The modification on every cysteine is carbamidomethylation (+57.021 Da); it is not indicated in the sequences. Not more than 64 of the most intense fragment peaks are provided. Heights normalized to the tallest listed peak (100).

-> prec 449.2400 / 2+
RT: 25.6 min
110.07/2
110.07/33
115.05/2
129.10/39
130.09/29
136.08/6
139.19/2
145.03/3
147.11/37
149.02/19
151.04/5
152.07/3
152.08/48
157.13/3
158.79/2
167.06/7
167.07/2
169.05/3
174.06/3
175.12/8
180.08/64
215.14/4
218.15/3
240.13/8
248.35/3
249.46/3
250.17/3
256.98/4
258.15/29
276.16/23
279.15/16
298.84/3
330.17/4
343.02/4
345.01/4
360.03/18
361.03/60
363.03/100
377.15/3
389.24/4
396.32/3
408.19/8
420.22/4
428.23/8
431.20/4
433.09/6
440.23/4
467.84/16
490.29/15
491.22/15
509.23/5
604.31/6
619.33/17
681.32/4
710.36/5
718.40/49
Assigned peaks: 147.11 [y1], 276.16 [y2], 389.24 [y3], 490.29 [y4], 619.33 [y5], 718.40 [y6], 180.08 [b1], 279.15 [b2], 408.19 [b3], 509.23 [b4], 129.10 [y1-H2O], 130.09 [y1-NH3], 258.15 [y2-H2O], 491.22 [b4-H2O], 604.31 [b5-H2O], 152.08 [a1], 440.23 [parent-H2O^2+], 215.14 [internal TL], 330.17 [internal VET], 110.07 [imm. H]
Peptide matches:
1. [Acetyl]-HVETLEK (0.99)
Molecular formula: C39H64N10O14 | Calculated mass: 896.4603 Da | Mass error: +5.7 ppm | Matched intensity: 57% | Source protein: Interleukin-36 alpha (IL36A, Q9UHA7) | Taxon: Homo sapiens

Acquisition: Origin (species): Homo sapiens. The peptides result from digestion with trypsin. Peptide fragmentation: HCD.